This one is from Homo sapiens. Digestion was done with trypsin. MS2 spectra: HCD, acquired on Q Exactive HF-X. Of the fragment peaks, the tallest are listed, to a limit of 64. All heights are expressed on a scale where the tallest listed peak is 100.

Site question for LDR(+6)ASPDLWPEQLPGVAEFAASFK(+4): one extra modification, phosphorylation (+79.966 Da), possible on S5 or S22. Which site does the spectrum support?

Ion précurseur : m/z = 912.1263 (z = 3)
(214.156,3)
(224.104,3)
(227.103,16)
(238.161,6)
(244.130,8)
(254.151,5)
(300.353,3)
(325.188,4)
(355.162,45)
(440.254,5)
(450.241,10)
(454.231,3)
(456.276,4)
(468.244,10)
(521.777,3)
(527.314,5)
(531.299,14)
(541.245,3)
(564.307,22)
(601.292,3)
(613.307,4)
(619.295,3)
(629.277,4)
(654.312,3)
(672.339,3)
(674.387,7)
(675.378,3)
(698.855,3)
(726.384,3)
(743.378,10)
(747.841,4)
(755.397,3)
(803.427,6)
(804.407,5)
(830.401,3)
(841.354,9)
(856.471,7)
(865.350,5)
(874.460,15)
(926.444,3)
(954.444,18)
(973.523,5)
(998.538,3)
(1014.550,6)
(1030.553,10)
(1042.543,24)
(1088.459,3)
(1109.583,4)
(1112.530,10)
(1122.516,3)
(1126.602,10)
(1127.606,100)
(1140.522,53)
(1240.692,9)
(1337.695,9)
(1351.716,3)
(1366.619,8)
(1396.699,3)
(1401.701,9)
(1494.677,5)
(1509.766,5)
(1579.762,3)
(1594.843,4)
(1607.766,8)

y11++ at 564.307, y11+ at 1127.606 and b9+ at 1140.522 will fit S5 but will not fit S22. The modified site is S5, giving LDR(+6)AS(ph)PDLWPEQLPGVAEFAASFK(+4).

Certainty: secure
Fragment ions:
y11+	1127.61
b9+	1140.52
int PEQ	355.16
b9-H3PO4+	1042.54
y11++	564.31
b8+	954.44
int PE	227.10
y8+	874.46
b5-H3PO4+	531.30
a9+	1112.53
y10+	1030.55
int PEQL	468.24
b7-H3PO4+	743.38
b7+	841.35
y12+	1240.69
b11+	1366.62
b13+	1607.77
b8-H3PO4+	856.47
y6+	674.39
y7+	803.43
b12+	1494.68
y5+	527.31
y9+	973.52
int PGV	254.15
y15+	1594.84
int PGVA	325.19
y4+	456.28
b12++	747.84
b5+	629.28
b9-H2O+	1122.52
a13+	1579.76
b13-H3PO4++	755.40
a8+	926.44
b12-H3PO4++	698.86
b10++	619.30
b12-H3PO4+	1396.70
b9-H3PO4++	521.78
int WPEQ	541.25
int PGVAE	454.23
y13-NH3+	1351.72